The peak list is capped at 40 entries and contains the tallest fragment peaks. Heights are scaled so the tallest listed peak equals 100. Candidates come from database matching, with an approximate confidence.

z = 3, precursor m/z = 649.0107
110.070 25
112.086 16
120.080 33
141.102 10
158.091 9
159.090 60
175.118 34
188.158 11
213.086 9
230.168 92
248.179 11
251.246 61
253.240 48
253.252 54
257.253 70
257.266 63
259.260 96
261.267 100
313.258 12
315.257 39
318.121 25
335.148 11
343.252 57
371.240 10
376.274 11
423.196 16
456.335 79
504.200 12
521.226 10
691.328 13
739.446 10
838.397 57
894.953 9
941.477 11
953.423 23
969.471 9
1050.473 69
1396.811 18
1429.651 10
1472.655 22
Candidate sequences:
1. [+229.1629]-IIPADRPDFGIWC[+57.0215]R	0.99
PTMs: a TMT 6/10/11-plex tag on the N-terminus and carbamidomethylation on C13; Molecular formula: C86[13C]4H138N23[15N]O22S; Theoretical neutral mass: 1944.0243 Da; Precursor mass error: -7.2 ppm; Share of listed intensity explained: 51%; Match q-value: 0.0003; Order not shown by the fragments: P3-D5, G10-I11
Fragment ions: y1 175.118, y2 335.148, y3 521.226, y5 691.328, y6 838.397, y7 953.423, y8 1050.473, b1 343.252, b2 456.335, b5 739.446, y1-NH3 158.091, y2-NH3 318.121, y3-NH3 504.200, y12-NH3 1472.655, a1 315.257, int(PD) 213.086, Imm-R-NH3 112.086, Imm-F 120.080, Imm-W 159.090, intact tag 230.168

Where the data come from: The sample derives from Mytilus galloprovincialis. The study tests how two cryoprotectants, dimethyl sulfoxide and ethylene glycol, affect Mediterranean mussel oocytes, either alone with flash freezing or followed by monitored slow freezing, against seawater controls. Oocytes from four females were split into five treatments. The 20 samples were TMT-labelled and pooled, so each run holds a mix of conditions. Conditions of this sample: material: oocytes; multiplexed conditions: seawater control, DMSO 1.5 M, ethylene glycol 1.5 M, each cryoprotectant with flash freezing or monitored slow freezing; fraction: 7. Peptides were generated by digestion with trypsin. The instrument used was LTQ Orbitrap Elite.